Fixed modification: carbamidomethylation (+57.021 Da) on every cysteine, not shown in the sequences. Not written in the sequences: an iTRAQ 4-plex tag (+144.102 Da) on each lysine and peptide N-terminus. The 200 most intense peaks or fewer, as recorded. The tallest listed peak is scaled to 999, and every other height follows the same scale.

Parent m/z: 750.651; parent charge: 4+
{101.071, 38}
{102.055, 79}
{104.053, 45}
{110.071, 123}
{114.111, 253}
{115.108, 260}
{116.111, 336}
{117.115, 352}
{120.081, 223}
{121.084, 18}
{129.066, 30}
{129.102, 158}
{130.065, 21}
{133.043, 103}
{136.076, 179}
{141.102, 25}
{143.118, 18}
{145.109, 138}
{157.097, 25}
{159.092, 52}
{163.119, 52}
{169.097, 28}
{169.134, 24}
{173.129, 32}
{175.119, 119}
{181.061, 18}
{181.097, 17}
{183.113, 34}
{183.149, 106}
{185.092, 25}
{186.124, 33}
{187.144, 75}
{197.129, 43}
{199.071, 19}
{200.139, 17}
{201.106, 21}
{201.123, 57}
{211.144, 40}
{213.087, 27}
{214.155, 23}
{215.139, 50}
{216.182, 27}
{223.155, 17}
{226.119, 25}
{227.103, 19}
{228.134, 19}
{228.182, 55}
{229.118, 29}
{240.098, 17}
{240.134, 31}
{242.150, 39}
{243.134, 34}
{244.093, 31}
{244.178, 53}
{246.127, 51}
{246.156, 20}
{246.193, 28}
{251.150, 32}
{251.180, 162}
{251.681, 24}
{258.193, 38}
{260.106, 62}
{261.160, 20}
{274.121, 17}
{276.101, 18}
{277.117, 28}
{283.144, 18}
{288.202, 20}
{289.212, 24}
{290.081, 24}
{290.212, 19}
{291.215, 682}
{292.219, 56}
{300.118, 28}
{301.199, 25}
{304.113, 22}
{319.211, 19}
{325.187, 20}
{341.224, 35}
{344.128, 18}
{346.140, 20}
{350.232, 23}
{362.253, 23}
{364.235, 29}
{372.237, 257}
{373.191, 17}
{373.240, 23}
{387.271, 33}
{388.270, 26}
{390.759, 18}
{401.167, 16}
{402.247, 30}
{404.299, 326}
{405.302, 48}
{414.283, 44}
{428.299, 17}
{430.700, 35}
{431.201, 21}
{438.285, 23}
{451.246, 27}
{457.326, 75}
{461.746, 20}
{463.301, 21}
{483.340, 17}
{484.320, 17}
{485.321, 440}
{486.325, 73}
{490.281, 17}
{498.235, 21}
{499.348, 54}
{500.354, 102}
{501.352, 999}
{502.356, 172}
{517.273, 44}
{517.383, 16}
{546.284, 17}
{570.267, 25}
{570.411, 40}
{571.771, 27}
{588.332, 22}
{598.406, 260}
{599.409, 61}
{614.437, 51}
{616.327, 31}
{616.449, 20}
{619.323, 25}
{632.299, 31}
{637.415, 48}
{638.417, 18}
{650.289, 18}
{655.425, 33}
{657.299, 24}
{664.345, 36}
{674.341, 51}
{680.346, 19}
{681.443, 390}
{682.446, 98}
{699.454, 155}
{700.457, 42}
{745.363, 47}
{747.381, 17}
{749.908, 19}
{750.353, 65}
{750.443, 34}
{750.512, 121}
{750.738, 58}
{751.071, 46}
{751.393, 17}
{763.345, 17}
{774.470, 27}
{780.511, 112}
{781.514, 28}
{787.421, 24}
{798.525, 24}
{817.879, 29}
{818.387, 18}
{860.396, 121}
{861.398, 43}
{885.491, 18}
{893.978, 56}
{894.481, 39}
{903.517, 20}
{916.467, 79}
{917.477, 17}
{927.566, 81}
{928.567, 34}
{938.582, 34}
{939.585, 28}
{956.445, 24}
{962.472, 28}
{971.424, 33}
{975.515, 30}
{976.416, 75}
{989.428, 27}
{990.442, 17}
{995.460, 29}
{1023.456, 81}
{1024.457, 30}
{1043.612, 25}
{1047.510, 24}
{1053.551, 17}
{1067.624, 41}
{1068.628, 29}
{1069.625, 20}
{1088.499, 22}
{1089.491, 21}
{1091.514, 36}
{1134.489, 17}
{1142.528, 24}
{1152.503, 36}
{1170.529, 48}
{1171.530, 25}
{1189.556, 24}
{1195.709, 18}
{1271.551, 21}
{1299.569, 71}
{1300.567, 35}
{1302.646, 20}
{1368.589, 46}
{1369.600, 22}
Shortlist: {"VQLLTVEPMDKEDYFECIPLK": 0.99}
PTMs: only the fixed ones | Calculated monoisotopic mass: 2998.5761 Da | Intensity explained: 66% | Species: Mus musculus | Order not fixed by the main ion series: P8-D13
Interpreted peaks: 101.071: Imm-Q; 102.055: Imm-E; 104.053: Imm-M; 114.111: reporter ion; 115.108: reporter ion; 116.111: reporter ion; 117.115: reporter ion; 120.081: Imm-F; 121.084: Imm-F isotope; 133.043: Imm-C(cam); 136.076: Imm-Y; 145.109: whole tag; 173.129: int(TV-CO); 183.113: int(TV-H2O); 183.149: int(IP-CO); 187.144: int(LT-CO); 197.129: int(LT-H2O); 201.123: int(TV); 211.144: int(IP); 214.155: int(QL-CO); 215.139: int(LT); 216.182: a1; 227.103: int(EP); 229.118: int(VE); 242.150: int(QL); 244.178: b1; 246.127: int(CI-CO); 251.180: y3 2+; 251.681: y3 2+ isotope; 274.121: int(CI); 277.117: int(FE); 290.081: int(EC); 291.215: y1; 292.219: y1 isotope; 344.128: int(PMD); 372.237: b2; 373.240: b2 isotope; 387.271: y2-NH3; 402.247: int(KE); 404.299: y2; 405.302: y2 isotope; 457.326: a3; 483.340: y3-H2O; 485.321: b3; 486.325: b3 isotope; 501.352: y3; 502.356: y3 isotope; 517.273: int(DKE); 570.411: a4; 598.406: b4; 599.409: b4 isotope; 614.437: y4; 616.327: int(PMDK); 632.299: int(DKED); 681.443: b5-H2O; 682.446: b5-H2O isotope; 699.454: b5; 700.457: b5 isotope; 774.470: y5; 780.511: b6-H2O; 781.514: b6-H2O isotope; 798.525: b6; 860.396: int(PMDKED); 861.398: int(PMDKED) isotope; 893.978: b13 2+; 894.481: b13 2+ isotope; 903.517: y6; 927.566: b7; 928.567: b7 isotope; 975.515: b14 2+

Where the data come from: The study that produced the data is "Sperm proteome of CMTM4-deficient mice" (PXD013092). The sample comes from Mus musculus. Experimental condition: material: sperm; itraq mix: Cmtm4 knockout and wild type. Proteolysis: trypsin. Measurements were performed with Q Exactive as the instrument.